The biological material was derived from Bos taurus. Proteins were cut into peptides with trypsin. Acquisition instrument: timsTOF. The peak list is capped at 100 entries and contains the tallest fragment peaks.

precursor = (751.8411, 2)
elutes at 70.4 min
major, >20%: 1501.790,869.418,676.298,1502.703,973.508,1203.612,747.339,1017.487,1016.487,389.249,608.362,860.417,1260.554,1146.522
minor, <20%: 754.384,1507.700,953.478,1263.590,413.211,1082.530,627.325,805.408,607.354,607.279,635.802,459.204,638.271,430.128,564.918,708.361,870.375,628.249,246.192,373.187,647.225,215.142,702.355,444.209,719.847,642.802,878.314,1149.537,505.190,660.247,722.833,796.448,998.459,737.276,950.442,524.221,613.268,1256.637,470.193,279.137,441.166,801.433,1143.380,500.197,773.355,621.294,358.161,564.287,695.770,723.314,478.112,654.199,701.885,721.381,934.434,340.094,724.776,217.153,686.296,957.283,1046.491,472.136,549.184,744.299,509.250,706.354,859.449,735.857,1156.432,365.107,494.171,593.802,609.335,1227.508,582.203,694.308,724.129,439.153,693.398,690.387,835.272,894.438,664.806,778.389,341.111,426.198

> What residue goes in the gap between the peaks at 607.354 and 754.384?
That is a gap of 147.030, so it matches methionine (M) with oxidation (residue mass 147.035).

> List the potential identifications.
LEDEFDM[+15.9949]FALTR
Estimated confidence: 0.99
Runners-up: -

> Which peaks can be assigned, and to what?
  869.418 y7
  1017.487 y8+i
  1016.487 y8
  389.249 y3
  1260.554 y10
  754.384 y6
  607.354 y5
  215.142 a2
  719.847 precursor-CH4SO(2+)
  878.314 b7-H2O
  998.459 y8-H2O
  358.161 b3
  686.296 y11-H2O(2+)
  1227.508 b10
  690.387 y6-CH4SO

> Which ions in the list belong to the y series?
y3, y5, y6, y7, y8 and y10.

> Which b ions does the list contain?
b3 and b10.